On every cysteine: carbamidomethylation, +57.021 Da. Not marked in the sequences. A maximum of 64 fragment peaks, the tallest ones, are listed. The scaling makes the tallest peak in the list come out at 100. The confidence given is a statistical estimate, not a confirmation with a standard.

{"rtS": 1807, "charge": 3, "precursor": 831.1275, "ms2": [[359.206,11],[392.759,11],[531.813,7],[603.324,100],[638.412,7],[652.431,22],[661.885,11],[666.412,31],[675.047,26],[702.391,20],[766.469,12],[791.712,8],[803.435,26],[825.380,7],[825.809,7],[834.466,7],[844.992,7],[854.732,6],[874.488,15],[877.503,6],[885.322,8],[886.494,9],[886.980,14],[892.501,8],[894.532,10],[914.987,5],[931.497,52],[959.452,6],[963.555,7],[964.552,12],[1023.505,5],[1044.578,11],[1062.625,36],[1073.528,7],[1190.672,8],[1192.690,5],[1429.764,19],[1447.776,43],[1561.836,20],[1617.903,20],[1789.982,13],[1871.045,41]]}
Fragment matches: 359.206: y(3) +PSR; 603.324: y(5) +PF; 702.391: y(6) +V; 803.435: y(7) +T; 874.488: y(8) +A; 931.497: y(9) +G; 1044.578: y(10) +L; 1429.764: y(13) +QQE; 666.412: b(7); 892.501: b(9) +PE; 963.555: b(10) +A; 1062.625: b(11) +V; 1190.672: b(12) +Q; 1447.776: b(14) +QE; 1617.903: b(16) +LG; 1789.982: b(18) +AT; 1871.045: b(19)-H2O
Potential peptides:
- TPLLAGLPEAVQQELGATVPFPSR 0.99
Mods: none | Chemical formula: C113H183N29O34 | Theoretical neutral mass: 2490.3482 Da | Intensity explained: 65% | Cleavages seen: 12 of 23 | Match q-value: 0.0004 | Order taken from the database: T1-L7, P8-E9, Q13-E14, P20-F21, P22-R24

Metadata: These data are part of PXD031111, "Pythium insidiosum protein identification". The sample under study is from Pythium sp. PV So7. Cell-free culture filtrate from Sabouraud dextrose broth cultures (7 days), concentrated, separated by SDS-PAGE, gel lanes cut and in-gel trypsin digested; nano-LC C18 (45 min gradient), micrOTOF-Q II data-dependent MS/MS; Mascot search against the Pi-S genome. Sample conditions: strain: Pi-S; material: cell-free culture filtrate; medium: Sabouraud dextrose broth; time: 7 days; treatment: 37 °C (body temperature). The protease used was trypsin. What were the spectra measured on? Bruker Daltonics micrOTOF series.